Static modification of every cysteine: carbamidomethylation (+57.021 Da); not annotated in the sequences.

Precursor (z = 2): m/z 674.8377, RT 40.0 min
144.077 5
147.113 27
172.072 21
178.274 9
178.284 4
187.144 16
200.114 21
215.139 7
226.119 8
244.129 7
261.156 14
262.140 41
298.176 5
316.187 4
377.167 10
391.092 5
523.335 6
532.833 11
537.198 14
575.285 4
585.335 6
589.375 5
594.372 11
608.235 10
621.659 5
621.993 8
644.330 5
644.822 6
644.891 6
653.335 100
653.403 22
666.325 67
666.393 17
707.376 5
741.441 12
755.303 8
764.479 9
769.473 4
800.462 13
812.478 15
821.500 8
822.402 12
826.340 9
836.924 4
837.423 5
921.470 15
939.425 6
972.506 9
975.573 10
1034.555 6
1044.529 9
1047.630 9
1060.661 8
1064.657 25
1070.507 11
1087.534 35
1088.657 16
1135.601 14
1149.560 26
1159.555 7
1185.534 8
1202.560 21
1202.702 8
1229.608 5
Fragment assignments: y1 = 147.113 | b1 = 200.114 | y2-H2O = 244.129 | y2 = 262.140 | y3 = 377.167 | int(CDD) = 391.092 | b4 = 523.335 | y4 = 537.198 | y10²⁺ = 575.285 | b5 = 594.372 | y5 = 608.235 | precursor-NH3²⁺ = 666.325 | b6 = 741.441 | y6 = 755.303 | b7 = 812.478 | y7 = 826.340 | y8 = 939.425 | b8 = 972.506 | b9-NH3 = 1070.507 | b9 = 1087.534 | y10 = 1149.560 | b10-NH3 = 1185.534 | b10 = 1202.560
Candidates, best first:
#1 [Carbamyl]-RPLLAFACDDK: 0.90
Modifications: carbamylation on the N-terminus
Elemental formula: C58H93N17O18S
Calculated mass: 1347.6605 Da
Mass error: +0.2 ppm
Matched intensity: 45%
Bond coverage: 9 of 10

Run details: Organisms in this study: Homo sapiens and Mus musculus. Recorded for this sample: genotype: JMJD5 wild type. Digestion was done with trypsin. Tandem mass spectra were obtained on Orbitrap Fusion Lumos by means of HCD fragmentation.